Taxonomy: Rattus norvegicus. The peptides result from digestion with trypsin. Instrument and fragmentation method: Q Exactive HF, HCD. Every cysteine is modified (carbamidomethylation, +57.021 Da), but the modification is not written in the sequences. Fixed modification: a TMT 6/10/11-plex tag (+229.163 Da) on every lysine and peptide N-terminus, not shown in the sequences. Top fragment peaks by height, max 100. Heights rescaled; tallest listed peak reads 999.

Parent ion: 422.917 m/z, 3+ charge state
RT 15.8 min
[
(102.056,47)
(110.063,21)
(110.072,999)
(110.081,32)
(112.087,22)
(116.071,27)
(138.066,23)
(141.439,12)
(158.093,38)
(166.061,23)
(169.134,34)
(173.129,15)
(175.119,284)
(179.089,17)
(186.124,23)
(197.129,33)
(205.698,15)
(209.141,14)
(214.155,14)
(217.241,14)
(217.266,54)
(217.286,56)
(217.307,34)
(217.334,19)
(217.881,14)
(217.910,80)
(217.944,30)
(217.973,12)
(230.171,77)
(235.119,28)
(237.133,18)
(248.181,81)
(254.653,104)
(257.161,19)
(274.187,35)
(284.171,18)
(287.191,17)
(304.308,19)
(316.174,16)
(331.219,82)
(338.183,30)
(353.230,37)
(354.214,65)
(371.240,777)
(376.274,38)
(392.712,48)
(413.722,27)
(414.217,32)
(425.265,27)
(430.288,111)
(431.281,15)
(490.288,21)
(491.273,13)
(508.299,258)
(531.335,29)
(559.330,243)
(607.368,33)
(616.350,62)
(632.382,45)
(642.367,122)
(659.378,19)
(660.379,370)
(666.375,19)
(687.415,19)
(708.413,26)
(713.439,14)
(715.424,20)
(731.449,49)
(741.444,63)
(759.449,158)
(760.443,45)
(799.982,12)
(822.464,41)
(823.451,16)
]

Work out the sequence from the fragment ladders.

Precursor (3+) at m/z 422.917: neutral mass 1265.729 Da.

In the y series, reading runs from the C-terminus and begins at water plus a proton (19.018):
y1 175.119: +156.101 = R
y2 274.187: +99.068 = V
y3 371.240: +97.053 = P
y4 508.299: +137.059 = H
y5 607.368: +99.069 = V
y6 708.413: +101.045 = T
Last y ion to MH+: 558.32 = an open gap

b-ion series, N-terminus onward, starting at 1.007 (a proton):
b1 331.219: +330.212 = T with the terminal +229.16
b2 430.288: +99.069 = V
b3 559.330: +129.042 = E
b4 660.379: +101.049 = T
b5 759.449: +99.070 = V

The peptide comes out as TVETVHPVR, calculated mass 1265.729 Da.

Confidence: 99%
Ions assigned:
175.119  y1
274.187  y2
371.240  y3
186.124  y3++
508.299  y4
254.653  y4++
607.368  y5
708.413  y6
331.219  b1
430.288  b2
559.330  b3
660.379  b4
759.449  b5
158.093  y1-NH3
257.161  y2-NH3
353.230  y3-H2O
354.214  y3-NH3
490.288  y4-H2O
491.273  y4-NH3
642.367  b4-H2O
531.335  a3
632.382  a4
731.449  a5
169.134  int(PV-CO)
197.129  int(PV)
209.141  int(VH-CO)
235.119  int(HP)
237.133  int(VH)
338.183  int(TVH)
102.056  imm E
110.072  imm H
112.087  imm R-NH3
230.171  tag ion